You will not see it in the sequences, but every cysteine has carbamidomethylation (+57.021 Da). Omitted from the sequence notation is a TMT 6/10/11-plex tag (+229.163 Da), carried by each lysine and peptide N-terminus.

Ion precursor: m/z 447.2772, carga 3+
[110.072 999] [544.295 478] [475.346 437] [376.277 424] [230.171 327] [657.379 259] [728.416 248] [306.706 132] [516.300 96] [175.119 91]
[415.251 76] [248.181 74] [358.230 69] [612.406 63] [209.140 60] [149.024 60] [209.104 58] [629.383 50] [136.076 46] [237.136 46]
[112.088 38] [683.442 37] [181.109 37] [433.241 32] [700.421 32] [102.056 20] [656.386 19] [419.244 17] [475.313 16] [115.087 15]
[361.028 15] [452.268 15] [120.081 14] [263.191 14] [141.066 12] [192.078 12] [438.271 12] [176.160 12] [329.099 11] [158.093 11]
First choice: QGEIAHVK - confident, 99%
Chemical formula: C54[13C]8H104N14[15N]2O16
Theoretical neutral mass: 1338.8025 Da
Error: +5.4 ppm
Matched intensity: 89%
Cleavages seen: 7 of 7
Protein match: Keratin, type II cytoskeletal 2 epidermal (KRT2, P35908)
Location: 407-414
Peptide ends: one end was not made by the enzyme
Stretches of unproven order: none
Matched peaks:
immonium E: 102.056
immonium H: 110.072
internal AH-CO: 181.109
internal AH: 209.104
internal HV-CO: 209.140
whole tag: 230.171
internal HV: 237.136
y3²⁺: 306.706
b1: 358.230
y1: 376.277
b2: 415.251
b6²⁺: 433.241
y2: 475.346
a3: 516.300
b3: 544.295
y3: 612.406
a4: 629.383
b4: 657.379
y4: 683.442
a5: 700.421
b5: 728.416

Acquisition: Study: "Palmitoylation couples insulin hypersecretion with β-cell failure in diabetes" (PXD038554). Taxonomy: Mus musculus. Proteins were proteolysed with trypsin. The spectra were recorded on Q Exactive HF.